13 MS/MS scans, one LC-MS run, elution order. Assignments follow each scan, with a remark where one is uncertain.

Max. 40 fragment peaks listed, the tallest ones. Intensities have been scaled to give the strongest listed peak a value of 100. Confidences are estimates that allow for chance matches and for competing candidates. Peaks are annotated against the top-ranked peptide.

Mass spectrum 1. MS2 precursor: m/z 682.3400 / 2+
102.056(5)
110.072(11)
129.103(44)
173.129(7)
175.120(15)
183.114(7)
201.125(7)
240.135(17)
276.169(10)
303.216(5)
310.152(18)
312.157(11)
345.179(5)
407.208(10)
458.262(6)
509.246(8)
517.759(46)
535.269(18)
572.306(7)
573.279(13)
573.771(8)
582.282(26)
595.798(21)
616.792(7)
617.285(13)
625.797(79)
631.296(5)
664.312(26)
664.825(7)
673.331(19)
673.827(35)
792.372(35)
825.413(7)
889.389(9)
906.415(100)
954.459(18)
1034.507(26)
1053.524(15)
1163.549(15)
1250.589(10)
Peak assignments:
Imm-E: 102.056
a2+: 173.129
y1+: 175.120
b2-H2O+: 183.114
b2+: 201.125
y2+: 276.169
b3-H2O+: 312.157
internal SEK: 345.179
y3+: 407.208
b4+: 458.262
y8-NH3++: 509.246
y8++: 517.759
y4+: 535.269
b5+: 572.306
y9-H2O++: 573.279
y9-NH3++: 573.771
y9++: 582.282
y10-H2O++: 616.792
y10-NH3++: 617.285
y10++: 625.797
y5+: 664.312
prec-H2O++: 673.331
prec-NH3++: 673.827
y6+: 792.372
y7-NH3+: 889.389
y7+: 906.415
y8+: 1034.507
y9+: 1163.549
y10+: 1250.589
Rank 1: ISEKNQEQMTR [0.99]

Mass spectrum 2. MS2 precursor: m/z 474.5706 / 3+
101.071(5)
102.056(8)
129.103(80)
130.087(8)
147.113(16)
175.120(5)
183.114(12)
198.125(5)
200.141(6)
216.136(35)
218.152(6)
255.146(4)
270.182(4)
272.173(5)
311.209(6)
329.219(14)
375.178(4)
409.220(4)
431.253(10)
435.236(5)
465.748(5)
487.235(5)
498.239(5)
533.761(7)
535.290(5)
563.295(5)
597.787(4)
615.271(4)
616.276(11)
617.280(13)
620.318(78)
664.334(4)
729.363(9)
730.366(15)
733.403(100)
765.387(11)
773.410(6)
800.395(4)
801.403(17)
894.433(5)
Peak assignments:
a1+: 101.071
Imm-E: 102.056
y1-H2O+: 129.103
y1-NH3+: 130.087
y1+: 147.113
a2+: 200.141
b5-H2O+: 409.220
y8++: 498.239
y9++: 533.761
y4+: 535.290
y11++: 597.787
y5+: 664.334
y6+: 765.387
y7+: 894.433
Rank 1: QVGAATETEMKEK [0.90]

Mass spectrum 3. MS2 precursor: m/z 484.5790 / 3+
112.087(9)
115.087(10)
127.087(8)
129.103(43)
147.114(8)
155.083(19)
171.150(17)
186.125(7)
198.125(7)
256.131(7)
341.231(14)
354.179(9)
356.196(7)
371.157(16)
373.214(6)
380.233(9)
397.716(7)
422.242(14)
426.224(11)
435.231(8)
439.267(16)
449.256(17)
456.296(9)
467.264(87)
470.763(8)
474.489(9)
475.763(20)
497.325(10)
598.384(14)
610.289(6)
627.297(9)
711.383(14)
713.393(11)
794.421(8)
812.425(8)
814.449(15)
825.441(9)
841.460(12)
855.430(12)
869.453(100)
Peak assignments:
Imm-R-NH3: 112.087
a2+: 171.150
y3-NH3+: 373.214
y6++: 397.716
y10++: 627.297
y6+: 794.421
Rank 1: VVNTDEEQFKSR [0.30]; or other [0.70]

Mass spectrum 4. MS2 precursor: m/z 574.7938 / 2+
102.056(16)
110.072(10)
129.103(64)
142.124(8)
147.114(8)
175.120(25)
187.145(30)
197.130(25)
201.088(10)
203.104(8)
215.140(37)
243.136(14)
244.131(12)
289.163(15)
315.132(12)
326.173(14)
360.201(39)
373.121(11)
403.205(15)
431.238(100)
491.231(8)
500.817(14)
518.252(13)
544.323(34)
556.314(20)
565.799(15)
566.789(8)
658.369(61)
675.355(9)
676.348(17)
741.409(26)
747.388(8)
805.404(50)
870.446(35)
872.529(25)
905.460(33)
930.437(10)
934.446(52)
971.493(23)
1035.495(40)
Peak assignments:
Imm-E: 102.056
y1+: 175.120
a2+: 187.145
b2-H2O+: 197.130
b2+: 215.140
y2+: 289.163
b3-H2O+: 326.173
y3+: 360.201
y7++: 403.205
y4+: 431.238
y9++: 518.252
y5+: 544.323
y6+: 658.369
y7-CH4SO+: 741.409
y7+: 805.404
y8-CH4SO+: 870.446
y8+: 934.446
y9-CH4SO+: 971.493
y9+: 1035.495
Rank 1: ITEM[Oxidation]NLAANR [0.99]

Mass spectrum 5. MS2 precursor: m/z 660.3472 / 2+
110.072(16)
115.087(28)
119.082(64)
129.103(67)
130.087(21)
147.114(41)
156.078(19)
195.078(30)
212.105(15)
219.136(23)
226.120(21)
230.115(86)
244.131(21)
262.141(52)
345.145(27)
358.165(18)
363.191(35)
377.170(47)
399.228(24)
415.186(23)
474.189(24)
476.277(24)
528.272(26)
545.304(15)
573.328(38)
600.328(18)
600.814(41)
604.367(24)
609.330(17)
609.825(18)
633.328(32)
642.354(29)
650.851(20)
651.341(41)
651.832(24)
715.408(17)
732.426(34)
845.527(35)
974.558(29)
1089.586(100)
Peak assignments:
y1-H2O+: 129.103
y1-NH3+: 130.087
y1+: 147.114
b2-H2O+: 212.105
b2+: 230.115
y2-H2O+: 244.131
y2+: 262.141
b3+: 345.145
internal DEI: 358.165
y3+: 363.191
b4+: 474.189
y4+: 476.277
y9++: 545.304
y10-H2O++: 600.328
y10-NH3++: 600.814
y5+: 604.367
y10++: 609.330
prec-H2O++: 650.851
prec-NH3++: 651.341
y6-NH3+: 715.408
y6+: 732.426
y7+: 845.527
y8+: 974.558
y9+: 1089.586
Rank 1: TQDEIQKLTDK selected as M+1 [0.90]

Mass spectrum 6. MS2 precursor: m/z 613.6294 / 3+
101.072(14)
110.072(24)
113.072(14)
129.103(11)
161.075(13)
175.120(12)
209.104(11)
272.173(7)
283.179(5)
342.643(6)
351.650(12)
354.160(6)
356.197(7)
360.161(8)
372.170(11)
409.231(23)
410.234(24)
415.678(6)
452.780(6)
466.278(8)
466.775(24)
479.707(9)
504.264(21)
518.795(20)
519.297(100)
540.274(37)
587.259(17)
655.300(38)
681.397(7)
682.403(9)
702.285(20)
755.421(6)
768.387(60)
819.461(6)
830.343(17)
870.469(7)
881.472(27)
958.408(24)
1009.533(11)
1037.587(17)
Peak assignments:
Imm-Q: 101.072
Imm-H: 110.072
y1+: 175.120
b2+: 209.104
b6-H2O++: 342.643
b6++: 351.650
b3-H2O+: 354.160
internal LDM: 360.161
b3+: 372.170
y3+: 409.231
b7++: 415.678
b8++: 479.707
y4+: 540.274
b5+: 587.259
y5+: 655.300
b6+: 702.285
y6+: 768.387
b7+: 830.343
y7+: 881.472
b8+: 958.408
y8+: 1009.533
Rank 1: HAYTNDQQILDMPHR [0.99]

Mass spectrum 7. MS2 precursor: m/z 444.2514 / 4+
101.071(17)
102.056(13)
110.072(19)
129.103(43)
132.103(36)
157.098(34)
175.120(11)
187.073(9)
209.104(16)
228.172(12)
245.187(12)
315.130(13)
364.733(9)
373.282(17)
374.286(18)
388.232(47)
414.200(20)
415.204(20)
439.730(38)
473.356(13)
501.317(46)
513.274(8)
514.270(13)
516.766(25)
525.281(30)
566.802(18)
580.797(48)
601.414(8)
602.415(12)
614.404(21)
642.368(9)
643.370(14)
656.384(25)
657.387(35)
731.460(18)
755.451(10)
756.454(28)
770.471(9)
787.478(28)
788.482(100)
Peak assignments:
Imm-Q: 101.071
Imm-E: 102.056
Imm-H: 110.072
y1+: 175.120
b2+: 209.104
y3+: 388.232
b8++: 439.730
y4+: 501.317
b10++: 516.766
b11++: 580.797
y5+: 614.404
Rank 1: HAGLDRVEPGQLINVR [0.90]

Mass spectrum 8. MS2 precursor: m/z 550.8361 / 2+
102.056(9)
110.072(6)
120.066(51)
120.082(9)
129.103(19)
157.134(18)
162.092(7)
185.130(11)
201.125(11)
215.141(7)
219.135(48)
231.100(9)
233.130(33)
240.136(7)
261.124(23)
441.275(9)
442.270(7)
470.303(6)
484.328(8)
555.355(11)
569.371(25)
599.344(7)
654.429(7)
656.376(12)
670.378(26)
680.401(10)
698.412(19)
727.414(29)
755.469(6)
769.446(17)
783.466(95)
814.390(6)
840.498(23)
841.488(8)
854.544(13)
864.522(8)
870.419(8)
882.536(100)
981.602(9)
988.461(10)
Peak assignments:
y1-H2O+: 102.056
y1+: 120.066
a2+: 157.134
b2+: 185.130
y2-H2O+: 201.125
y2+: 219.135
internal LDLV: 441.275
b4+: 442.270
internal KLDL: 470.303
b5+: 555.355
b6+: 670.378
a7+: 755.469
b7+: 783.466
a8+: 854.544
b8-H2O+: 864.522
b8+: 882.536
b9+: 981.602
Rank 1: ALEKLDLVVT [0.99]

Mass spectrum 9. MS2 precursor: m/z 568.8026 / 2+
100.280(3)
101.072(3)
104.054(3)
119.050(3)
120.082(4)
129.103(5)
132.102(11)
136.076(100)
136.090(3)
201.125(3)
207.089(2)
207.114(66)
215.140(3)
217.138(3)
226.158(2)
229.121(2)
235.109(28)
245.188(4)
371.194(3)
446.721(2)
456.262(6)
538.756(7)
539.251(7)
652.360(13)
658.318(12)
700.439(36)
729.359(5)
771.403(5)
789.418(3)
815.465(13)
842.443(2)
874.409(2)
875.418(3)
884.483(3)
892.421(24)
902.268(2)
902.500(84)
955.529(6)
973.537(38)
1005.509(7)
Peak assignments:
y1+: 132.102
Imm-Y: 136.076
internal LD-CO: 201.125
a2+: 207.114
internal LD: 229.121
b2+: 235.109
y2+: 245.188
internal DARL: 456.262
y6+: 700.439
y7+: 815.465
b8-H2O+: 874.409
y8-H2O+: 884.483
b8+: 892.421
y8+: 902.500
y9-H2O+: 955.529
y9+: 973.537
b9+: 1005.509
Rank 1: YASDARLDLL [0.99]

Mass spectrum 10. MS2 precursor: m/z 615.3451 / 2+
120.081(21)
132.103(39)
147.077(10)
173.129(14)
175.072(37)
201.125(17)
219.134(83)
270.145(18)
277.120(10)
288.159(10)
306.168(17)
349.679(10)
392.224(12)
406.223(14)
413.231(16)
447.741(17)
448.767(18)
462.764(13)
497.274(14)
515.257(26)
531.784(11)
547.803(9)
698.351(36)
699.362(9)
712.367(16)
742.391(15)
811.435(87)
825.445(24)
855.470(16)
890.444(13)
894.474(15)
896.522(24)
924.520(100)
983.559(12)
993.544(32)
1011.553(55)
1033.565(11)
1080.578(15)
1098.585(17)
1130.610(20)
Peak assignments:
y1+: 132.103
internal SS-CO: 147.077
internal SS: 175.072
y2-H2O+: 201.125
y2+: 219.134
y3-H2O+: 288.159
y3+: 306.168
b6++: 349.679
b7++: 406.223
b8++: 462.764
b9-H2O++: 497.274
b6+: 698.351
internal PTREDL: 712.367
b7+: 811.435
a8+: 896.522
b8+: 924.520
a9+: 983.559
b9-H2O+: 993.544
b9+: 1011.553
y9+: 1033.565
b10-H2O+: 1080.578
b10+: 1098.585
y10+: 1130.610
Rank 1: VPTREDLLSSL [0.99]

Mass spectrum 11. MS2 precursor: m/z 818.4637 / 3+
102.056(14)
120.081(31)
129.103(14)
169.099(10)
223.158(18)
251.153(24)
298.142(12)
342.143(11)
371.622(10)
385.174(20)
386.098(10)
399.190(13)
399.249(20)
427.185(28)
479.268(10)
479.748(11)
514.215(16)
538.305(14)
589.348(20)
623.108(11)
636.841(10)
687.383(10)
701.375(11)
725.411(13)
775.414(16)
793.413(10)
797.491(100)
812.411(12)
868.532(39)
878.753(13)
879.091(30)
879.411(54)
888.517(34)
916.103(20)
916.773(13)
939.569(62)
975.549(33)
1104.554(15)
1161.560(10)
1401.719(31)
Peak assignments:
Imm-E: 102.056
y1-H2O+: 129.103
internal PA: 169.099
a2+: 223.158
b2+: 251.153
internal PAE: 298.142
internal SPAE: 385.174
y8++: 399.249
internal PAEE: 427.185
b9-H2O++: 479.268
b6+: 589.348
b12++: 636.841
b13++: 701.375
b7+: 775.414
b15++: 793.413
y8+: 797.491
y9+: 868.532
b8+: 888.517
y10+: 939.569
b9+: 975.549
b13+: 1401.719
Rank 1: HIPGAIWISPAEEIAAPANLAALK [0.90]

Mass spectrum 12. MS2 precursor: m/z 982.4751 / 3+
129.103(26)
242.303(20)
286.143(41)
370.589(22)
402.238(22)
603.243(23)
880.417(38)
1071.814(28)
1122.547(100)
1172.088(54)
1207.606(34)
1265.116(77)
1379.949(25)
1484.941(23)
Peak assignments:
y1-H2O+: 129.103
b3+: 286.143
y4+: 402.238
b6+: 603.243
y17++: 880.417
y21++: 1122.547
y22++: 1172.088
y23++: 1207.606
y24++: 1265.116
Rank 1: GDLMDAVEEILAETNRENAN[Deamidated]VGNSPSAK [0.25]; or GDLMDAVEEILAETNREN[Deamidated]ANVGNSPSAK [0.20]; or GDLMDAVEEILAETN[Deamidated]RENANVGNSPSAK [0.20]; or GDLMDAVEEILAETNRENANVGN[Deamidated]SPSAK [0.20]; or other [0.15]
Positional isomers that this scan does not fully resolve.

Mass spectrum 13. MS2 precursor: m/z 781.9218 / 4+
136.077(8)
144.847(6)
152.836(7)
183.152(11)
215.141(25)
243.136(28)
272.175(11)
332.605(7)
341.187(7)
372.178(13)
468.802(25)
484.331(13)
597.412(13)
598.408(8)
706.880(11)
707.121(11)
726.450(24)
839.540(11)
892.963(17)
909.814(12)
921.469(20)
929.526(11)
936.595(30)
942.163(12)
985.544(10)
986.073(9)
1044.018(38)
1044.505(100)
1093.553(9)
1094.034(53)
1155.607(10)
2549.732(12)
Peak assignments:
y2+: 272.175
b7++: 372.178
y8++: 468.802
y4+: 484.331
y5+: 597.412
y6+: 726.450
y7+: 839.540
y8+: 936.595
Rank 1: GAERVDDDAVLMREVLGM[Oxidation]DVPLELIVPR selected as M+1 [0.35]; or GAERVDDDAVLM[Oxidation]REVLGMDVPLELIVPR selected as M+1 [0.25]; or other [0.40]
Positional isomers that this scan does not fully resolve.

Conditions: The biological source of the sample is Desulfofundulus sp. TPOSR. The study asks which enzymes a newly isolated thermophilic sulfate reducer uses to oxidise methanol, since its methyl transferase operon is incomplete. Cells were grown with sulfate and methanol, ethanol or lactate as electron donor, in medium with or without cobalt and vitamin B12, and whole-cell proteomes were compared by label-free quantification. Sample details: strain: TPOSR (DSM 110707); genome: GCF_011393055.1; material: cells; treatment: methanol (20 mM) as electron donor; time: mid-exponential phase. The digesting enzyme was trypsin. Instrument and fragmentation method: Orbitrap Exploris 480, HCD.